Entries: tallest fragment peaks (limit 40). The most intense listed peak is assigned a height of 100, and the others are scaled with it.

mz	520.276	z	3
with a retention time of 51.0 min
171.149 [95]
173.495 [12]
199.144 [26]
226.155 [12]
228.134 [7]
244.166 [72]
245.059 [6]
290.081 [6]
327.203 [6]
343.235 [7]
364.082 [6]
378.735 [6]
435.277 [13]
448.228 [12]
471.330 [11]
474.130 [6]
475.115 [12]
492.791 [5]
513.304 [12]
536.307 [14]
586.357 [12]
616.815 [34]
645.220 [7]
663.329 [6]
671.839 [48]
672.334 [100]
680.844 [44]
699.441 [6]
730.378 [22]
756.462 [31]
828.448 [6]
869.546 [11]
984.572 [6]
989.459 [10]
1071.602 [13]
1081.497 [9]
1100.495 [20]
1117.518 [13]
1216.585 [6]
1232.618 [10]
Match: VVQC[Carboxymethyl]SDLGLDKVPK, probability 0.99
Neutral mass: 1557.806 Da
Explained peaks:
171.149 [95] "a2+"
173.495 [12] "?"
199.144 [26] "b2+"
226.155 [12] "y2-H2O+"
228.134 [7] "VQ internal"
244.166 [72] "y2+"
245.059 [6] "?"
290.081 [6] "QC[Carboxymethyl] internal"
327.203 [6] "b3+"
343.235 [7] "y3+"
364.082 [6] "C[Carboxymethyl]SD internal"
378.735 [6] "y7++"
435.277 [13] "y8++"
448.228 [12] "?"
471.330 [11] "y4+"
474.130 [6] "?"
475.115 [12] "?"
492.791 [5] "y9++"
513.304 [12] "?"
536.307 [14] "y10++"
586.357 [12] "y5+"
616.815 [34] "y11++"
645.220 [7] "?"
663.329 [6] "?"
671.839 [48] "y12-H2O++"
672.334 [100] "y12-NH3++"
680.844 [44] "y12++"
699.441 [6] "y6+"
730.378 [22] "y13++"
756.462 [31] "y7+"
828.448 [6] "?"
869.546 [11] "y8+"
984.572 [6] "y9+"
989.459 [10] "?"
1071.602 [13] "y10+"
1081.497 [9] "?"
1100.495 [20] "?"
1117.518 [13] "?"
1216.585 [6] "b11+"
1232.618 [10] "y11+"

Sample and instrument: Source organism: Sus scrofa. Sample details: material: small intestinal submucosa; treatment: decellularized (commercial). The proteins underwent trypsin digestion. The measurements were made on Orbitrap Fusion.